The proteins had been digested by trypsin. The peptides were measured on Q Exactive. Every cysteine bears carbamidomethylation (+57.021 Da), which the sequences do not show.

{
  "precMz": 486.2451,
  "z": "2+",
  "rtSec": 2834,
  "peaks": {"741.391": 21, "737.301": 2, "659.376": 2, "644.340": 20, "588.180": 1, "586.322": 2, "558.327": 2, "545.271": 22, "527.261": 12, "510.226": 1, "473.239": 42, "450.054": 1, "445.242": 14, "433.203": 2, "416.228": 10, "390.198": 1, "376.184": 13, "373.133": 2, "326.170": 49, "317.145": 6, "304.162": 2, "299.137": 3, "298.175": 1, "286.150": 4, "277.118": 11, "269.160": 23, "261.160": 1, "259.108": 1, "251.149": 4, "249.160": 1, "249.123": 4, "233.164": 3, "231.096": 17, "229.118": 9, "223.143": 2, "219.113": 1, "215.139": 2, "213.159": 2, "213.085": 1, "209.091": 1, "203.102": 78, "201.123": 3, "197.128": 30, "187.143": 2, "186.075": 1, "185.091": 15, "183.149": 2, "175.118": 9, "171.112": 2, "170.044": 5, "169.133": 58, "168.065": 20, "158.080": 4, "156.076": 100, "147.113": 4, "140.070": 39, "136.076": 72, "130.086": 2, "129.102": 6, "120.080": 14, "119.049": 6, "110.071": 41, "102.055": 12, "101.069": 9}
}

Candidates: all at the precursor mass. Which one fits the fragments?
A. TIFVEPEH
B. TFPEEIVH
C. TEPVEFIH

C, i.e. TEPVEFIH. Matched b and y ions: 2 for A, 2 for B and 7 for C.

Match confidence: 0.99
Fragment assignments: 102.055 (imm(E)) | 110.071 (imm(H)) | 120.080 (imm(F)) | 156.076 (y1+) | 169.133 (internal PV-CO) | 197.128 (internal PV) | 201.123 (internal VE-CO) | 203.102 (a2+) | 213.085 (b2-H2O+) | 229.118 (internal VE) | 231.096 (b2+) | 233.164 (internal FI-CO) | 249.123 (internal EF-CO) | 251.149 (y2-H2O+) | 259.108 (internal EF-H2O) | 261.160 (internal FI) | 269.160 (y2+) | 277.118 (internal EF) | 326.170 (internal EPV) | 376.184 (internal VEF) | 390.198 (internal EFI) | 416.228 (y3+) | 473.239 (internal PVEF) | 527.261 (y4-H2O+) | 545.271 (y4+) | 586.322 (internal PVEFI) | 644.340 (y5+) | 741.391 (y6+)